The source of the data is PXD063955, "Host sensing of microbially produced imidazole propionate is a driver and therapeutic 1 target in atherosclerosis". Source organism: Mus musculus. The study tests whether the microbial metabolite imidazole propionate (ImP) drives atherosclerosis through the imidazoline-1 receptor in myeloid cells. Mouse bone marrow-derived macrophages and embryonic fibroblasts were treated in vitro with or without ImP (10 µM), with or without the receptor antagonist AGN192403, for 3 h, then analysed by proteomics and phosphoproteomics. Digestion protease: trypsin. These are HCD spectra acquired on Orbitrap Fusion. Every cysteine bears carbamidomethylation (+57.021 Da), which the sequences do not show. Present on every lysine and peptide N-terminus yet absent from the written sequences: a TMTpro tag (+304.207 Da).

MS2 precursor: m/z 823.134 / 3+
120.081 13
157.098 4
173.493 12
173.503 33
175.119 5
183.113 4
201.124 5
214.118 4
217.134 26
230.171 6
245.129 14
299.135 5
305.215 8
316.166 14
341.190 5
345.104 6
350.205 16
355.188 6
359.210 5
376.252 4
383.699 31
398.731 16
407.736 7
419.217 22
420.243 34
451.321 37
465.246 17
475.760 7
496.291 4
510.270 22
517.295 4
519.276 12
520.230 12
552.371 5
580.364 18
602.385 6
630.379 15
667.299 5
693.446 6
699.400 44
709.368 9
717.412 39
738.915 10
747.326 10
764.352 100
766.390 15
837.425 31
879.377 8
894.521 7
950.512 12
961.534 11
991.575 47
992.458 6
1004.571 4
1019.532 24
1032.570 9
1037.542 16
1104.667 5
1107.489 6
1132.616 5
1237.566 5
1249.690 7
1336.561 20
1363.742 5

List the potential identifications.
CPFGALSIVNLPSNLEK, probability 0.99

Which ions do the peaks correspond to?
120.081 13 imm F
157.098 4 ?
173.493 12 ?
173.503 33 ?
175.119 5 ?
183.113 4 ?
201.124 5 ?
214.118 4 ?
217.134 26 ?
230.171 6 ?
245.129 14 ?
299.135 5 PSN internal
305.215 8 cleaved tag
316.166 14 ?
341.190 5 ?
345.104 6 ?
350.205 16 ?
355.188 6 ?
359.210 5 ?
376.252 4 ?
383.699 31 ?
398.731 16 ?
407.736 7 ?
419.217 22 ?
420.243 34 ?
451.321 37 y1
465.246 17 b1
475.760 7 ?
496.291 4 y6++
510.270 22 ?
517.295 4 ?
519.276 12 ?
520.230 12 ?
552.371 5 ?
580.364 18 y2
602.385 6 ?
630.379 15 ?
667.299 5 ?
693.446 6 y3
699.400 44 ?
709.368 9 b3
717.412 39 ?
738.915 10 ?
747.326 10 ?
764.352 100 ?
766.390 15 b4
837.425 31 b5
879.377 8 ?
894.521 7 y5
950.512 12 b6
961.534 11 ?
991.575 47 y6
992.458 6 ?
1004.571 4 ?
1019.532 24 b7-H2O
1032.570 9 ?
1037.542 16 b7
1104.667 5 y7
1107.489 6 ?
1132.616 5 b8-H2O
1237.566 5 ?
1249.690 7 b9
1336.561 20 ?
1363.742 5 b10
Probably co-isolated: DPLSPFAVGGDDLDPFGCQR (3+), giving y1 175.119, b2 517.295, y4 520.230, b3 630.379, y5 667.299, b4 717.412, y6 764.352, y7 879.377, b6 961.534, y8 992.458, b7 1032.570, y9 1107.489, y12 1336.561